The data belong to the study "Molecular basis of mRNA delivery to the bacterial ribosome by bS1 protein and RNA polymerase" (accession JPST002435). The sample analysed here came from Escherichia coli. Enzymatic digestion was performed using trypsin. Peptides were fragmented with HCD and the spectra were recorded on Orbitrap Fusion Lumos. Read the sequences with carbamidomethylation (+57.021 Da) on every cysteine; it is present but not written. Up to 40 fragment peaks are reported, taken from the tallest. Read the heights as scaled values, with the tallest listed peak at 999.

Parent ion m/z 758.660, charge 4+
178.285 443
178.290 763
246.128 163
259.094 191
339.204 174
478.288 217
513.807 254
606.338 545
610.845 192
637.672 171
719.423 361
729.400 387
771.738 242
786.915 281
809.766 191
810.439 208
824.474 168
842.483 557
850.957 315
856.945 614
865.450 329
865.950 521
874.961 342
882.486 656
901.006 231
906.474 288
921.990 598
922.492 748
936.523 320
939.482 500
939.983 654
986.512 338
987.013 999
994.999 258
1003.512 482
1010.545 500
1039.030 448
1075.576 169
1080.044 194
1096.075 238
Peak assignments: a2 = 246.13, internal-EE = 259.09, internal-QPL = 339.20, y5 = 606.34, y10^2 = 610.85, y6 = 719.42, b6 = 729.40, y13^2 = 810.44, b7-H2O = 824.47, b7 = 842.48, y14-H2O^2 = 865.95, y14^2 = 874.96, y7 = 882.49, b15^2 = 906.47, y15^2 = 939.48, y15^2 13C = 939.98, y16-NH3^2 = 995.00, y16^2 = 1003.51, y8 = 1010.55, y17^2 = 1039.03, b18^2 = 1075.58
Proposed peptide: CLQTLLLLAQEEDRQPLQYLNAFVR
Confidence: confident
Next best: none
Mods: only the fixed ones
Theoretical neutral mass: 3030.5961 Da
Intensity explained: 51%
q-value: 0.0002
Source protein: Ribosomal protein S12 methylthiotransferase accessory factor YcaO (ycaO, P75838)
Protein's organism: Escherichia coli
Measured neutral mass: 3030.611 Da
Residues the ladder does not order: C1-L6, D13-Q15, P16-L17, N21-R25